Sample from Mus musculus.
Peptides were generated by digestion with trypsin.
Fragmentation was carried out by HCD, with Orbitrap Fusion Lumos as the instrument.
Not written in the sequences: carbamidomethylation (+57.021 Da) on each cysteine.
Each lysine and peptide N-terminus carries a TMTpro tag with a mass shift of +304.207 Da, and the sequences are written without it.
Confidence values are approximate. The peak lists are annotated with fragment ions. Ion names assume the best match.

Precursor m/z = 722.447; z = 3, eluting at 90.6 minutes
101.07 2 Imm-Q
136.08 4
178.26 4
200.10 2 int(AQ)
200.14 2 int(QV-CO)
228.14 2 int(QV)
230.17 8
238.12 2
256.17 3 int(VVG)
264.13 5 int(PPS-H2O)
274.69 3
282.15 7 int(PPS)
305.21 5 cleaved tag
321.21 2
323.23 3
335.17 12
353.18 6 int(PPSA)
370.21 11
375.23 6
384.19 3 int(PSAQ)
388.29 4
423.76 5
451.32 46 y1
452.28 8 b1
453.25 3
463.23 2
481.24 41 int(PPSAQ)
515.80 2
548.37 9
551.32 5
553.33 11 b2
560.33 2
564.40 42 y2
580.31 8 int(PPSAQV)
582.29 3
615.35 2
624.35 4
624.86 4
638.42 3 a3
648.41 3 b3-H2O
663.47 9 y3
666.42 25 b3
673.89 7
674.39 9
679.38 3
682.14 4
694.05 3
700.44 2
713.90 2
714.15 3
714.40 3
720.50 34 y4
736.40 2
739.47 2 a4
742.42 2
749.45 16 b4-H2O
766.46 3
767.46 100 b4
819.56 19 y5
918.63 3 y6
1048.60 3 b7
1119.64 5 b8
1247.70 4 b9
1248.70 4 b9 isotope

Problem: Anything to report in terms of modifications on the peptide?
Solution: No modifications to list.

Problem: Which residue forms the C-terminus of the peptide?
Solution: K, that is, lysine.

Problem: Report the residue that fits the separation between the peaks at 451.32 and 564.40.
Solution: Spacing 113.08 -> leucine or isoleucine (L/I), residue mass 113.08.

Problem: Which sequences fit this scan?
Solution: FTITPPSAQVVGVLK
Match confidence: very high, 99%

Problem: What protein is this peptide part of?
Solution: F-actin-capping protein subunit alpha-1 (Capza1, P47753), residues 179 to 193.